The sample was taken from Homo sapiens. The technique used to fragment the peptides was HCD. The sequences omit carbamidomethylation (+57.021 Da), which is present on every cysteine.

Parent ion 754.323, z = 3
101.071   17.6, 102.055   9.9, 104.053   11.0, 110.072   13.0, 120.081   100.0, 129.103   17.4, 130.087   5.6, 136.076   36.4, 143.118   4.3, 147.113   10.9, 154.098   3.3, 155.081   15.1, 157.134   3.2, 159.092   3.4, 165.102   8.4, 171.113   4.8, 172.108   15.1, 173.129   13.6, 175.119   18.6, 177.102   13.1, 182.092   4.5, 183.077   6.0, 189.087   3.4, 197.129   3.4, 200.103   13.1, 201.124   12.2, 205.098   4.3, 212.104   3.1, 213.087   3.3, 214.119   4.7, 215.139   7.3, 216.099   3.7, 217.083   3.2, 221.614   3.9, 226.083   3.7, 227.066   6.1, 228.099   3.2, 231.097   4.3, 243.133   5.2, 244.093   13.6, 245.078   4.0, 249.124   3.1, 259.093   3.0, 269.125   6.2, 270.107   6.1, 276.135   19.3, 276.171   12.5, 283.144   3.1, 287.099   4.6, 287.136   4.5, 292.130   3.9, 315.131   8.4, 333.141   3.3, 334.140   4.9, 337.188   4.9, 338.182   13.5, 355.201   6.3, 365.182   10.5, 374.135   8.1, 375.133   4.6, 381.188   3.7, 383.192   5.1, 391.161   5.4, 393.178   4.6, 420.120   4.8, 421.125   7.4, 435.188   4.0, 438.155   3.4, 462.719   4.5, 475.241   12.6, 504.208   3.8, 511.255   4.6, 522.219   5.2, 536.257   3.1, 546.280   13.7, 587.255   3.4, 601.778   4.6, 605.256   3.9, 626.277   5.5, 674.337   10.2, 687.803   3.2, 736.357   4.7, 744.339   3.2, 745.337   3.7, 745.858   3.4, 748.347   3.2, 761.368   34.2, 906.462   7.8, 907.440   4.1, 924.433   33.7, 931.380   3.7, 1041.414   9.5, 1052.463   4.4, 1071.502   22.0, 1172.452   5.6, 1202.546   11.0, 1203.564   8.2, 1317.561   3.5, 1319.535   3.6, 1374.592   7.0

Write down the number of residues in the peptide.
19 residues.

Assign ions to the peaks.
{"y1 +R": 175.12, "y2 +Y": 338.18, "y3 +H": 475.24, "y4 +A": 546.28, "y5 +Q": 674.34, "y6 +S": 761.37, "y6²⁺": 381.19, "y7 +Y": 924.43, "y7²⁺": 462.72, "y8 +F": 1071.50, "y8²⁺": 536.26, "y9 +M": 1202.55, "y9²⁺": 601.78, "y10 +D": 1317.56, "y11 +G": 1374.59, "y11²⁺": 687.80, "y15²⁺": 931.38, "b2 +QA": 200.10, "b3 +S": 287.14, "y6-NH3": 744.34, "b2-H2O": 182.09, "b2-NH3": 183.08, "b3-H2O": 269.13, "b3-NH3": 270.11, "b4-NH3": 383.19, "b5-H2O": 511.26, "b6-H2O": 626.28, "b10-H2O": 1041.41, "b11-H2O": 1172.45, "b12-H2O": 1319.54, "a1": 101.07, "a2": 172.11, "internal-SL-CO": 173.13, "internal-SL": 201.12, "internal-LE-CO": 215.14, "internal-SQ": 216.10, "internal-ED-CO": 217.08, "internal-EN-H2O": 226.08, "internal-ED-H2O": 227.07, "internal-LE": 243.13, "internal-EN": 244.09, "internal-ED": 245.08, "internal-NGD": 287.10, "Imm-E": 102.06, "Imm-M": 104.05, "Imm-H": 110.07, "Imm-F": 120.08, "Imm-Y": 136.08}

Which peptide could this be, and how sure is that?
QASLEDENGDMFYSQAHYR (confidence 0.99)

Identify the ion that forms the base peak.
Peak at m/z 120.081, assigned Imm-F: the immonium ion of phenylalanine.

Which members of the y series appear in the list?
y1, y2, y3, y4, y5, y6, y7, y8, y9, y10, y11 and y15.

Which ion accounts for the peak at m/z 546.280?
m/z 546.280 = y4; the last 4 residues (AHYR), charge 1+.